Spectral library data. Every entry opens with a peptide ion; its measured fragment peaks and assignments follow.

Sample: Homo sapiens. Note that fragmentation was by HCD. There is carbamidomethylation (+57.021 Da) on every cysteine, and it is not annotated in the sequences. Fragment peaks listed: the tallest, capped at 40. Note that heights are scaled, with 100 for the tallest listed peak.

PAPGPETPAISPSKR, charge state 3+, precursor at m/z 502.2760
129.102 25
136.076 19
141.102 89 a2+
155.081 20 internal-PG
157.133 10
167.055 13
169.097 58 b2+
175.119 28 y1+
199.107 9 internal-TP
201.123 9 internal-IS
215.139 19
227.102 15 internal-PE
243.134 37
244.152 21 y4++
261.144 27
284.124 9 internal-GPE
287.669 19 y5++
299.062 34
310.139 10 internal-PET-H2O
323.170 12 b4+
328.148 13 internal-PET
335.172 13
381.174 25 internal-PGPE
415.034 10
428.255 25 y8++
446.247 17 y13+++
464.214 31
482.223 22 internal-PGPET
487.298 56 y4+
574.330 82 y5+
591.825 9 y11++
620.338 18 y12++
632.300 20 b7-H2O+
650.313 41 b7+
668.864 26 y13++
687.413 41 y6+
758.452 22 y7+
818.397 18 b9+
855.504 100 y8+
956.546 13 y9+
Confidence in the match: firm

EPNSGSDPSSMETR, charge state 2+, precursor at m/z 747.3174
148.000 2
174.090 5
175.121 3 y1+
181.475 2
183.065 2
199.061 3
209.095 5 b2-H2O+
216.856 2
217.712 2
276.171 15 y2+
323.138 17 b3-H2O+
365.150 4
382.177 5
391.070 2
392.160 9
405.215 3 y3+
410.174 3 b4-H2O+
431.763 3
449.183 16
536.258 3 y4+
546.115 3
554.222 4 b6-H2O+
622.338 5
623.294 6 y5+
638.301 4
710.324 3 y6+
722.773 3
807.376 100 y7+
880.204 3
922.410 24 y8+
1009.438 16 y9+
1066.455 14 y10+
1153.492 10 y11+
1267.550 10 y12+
1451.917 3
Confidence in the match: firm